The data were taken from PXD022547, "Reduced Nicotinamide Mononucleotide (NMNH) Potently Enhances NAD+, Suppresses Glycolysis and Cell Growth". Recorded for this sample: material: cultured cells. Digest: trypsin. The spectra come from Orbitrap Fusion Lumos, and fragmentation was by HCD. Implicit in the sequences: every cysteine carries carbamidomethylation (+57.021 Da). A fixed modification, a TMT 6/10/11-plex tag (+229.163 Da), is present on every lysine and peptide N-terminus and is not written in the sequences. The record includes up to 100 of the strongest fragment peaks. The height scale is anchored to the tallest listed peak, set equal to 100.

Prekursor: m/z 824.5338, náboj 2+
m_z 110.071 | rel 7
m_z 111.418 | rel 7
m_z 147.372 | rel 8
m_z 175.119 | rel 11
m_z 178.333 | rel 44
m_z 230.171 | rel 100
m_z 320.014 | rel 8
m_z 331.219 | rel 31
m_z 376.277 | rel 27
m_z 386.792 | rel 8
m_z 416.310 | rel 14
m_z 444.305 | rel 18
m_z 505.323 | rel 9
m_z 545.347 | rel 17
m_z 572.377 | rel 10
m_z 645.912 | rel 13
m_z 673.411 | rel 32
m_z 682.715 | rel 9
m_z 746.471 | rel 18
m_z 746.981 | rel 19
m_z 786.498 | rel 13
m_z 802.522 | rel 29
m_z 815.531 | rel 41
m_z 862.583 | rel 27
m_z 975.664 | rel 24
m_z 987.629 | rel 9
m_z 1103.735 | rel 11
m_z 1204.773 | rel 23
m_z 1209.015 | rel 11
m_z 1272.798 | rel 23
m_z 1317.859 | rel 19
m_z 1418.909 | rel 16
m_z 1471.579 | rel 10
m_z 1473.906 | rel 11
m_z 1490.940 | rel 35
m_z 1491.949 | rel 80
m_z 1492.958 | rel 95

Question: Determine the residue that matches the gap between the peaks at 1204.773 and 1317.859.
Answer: The residue mass of leucine or isoleucine (L/I) is 113.084, which matches the gap of 113.086.

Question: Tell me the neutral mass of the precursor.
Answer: Using (m/z − 1.00728) × 2, the mass is 1647.053 Da.

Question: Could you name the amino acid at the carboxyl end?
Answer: Lysine, written K.

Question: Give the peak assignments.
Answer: 376.277 = y(1), 505.323 = y(2), 862.583 = y(3), 975.664 = y(4), 1103.735 = y(5), 1204.773 = y(6), 1317.859 = y(7), 331.219 = b(1), 444.305 = b(2), 545.347 = b(3), 673.411 = b(4), 786.498 = b(5), 572.377 = b(6)++, 1272.798 = b(7), 416.310 = a(2), 815.531 = prec-H2O++, 230.171 = whole tag

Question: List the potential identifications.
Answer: TLTQIKEK, 0.99

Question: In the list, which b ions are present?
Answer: b1, b2, b3, b4, b5, b6 and b7.

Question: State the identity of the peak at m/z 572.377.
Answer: m/z 572.377 is due to b(6)++, that is, the first 6 residues (TLTQIK), charge 2+.

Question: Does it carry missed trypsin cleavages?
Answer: After K6; 1 in total.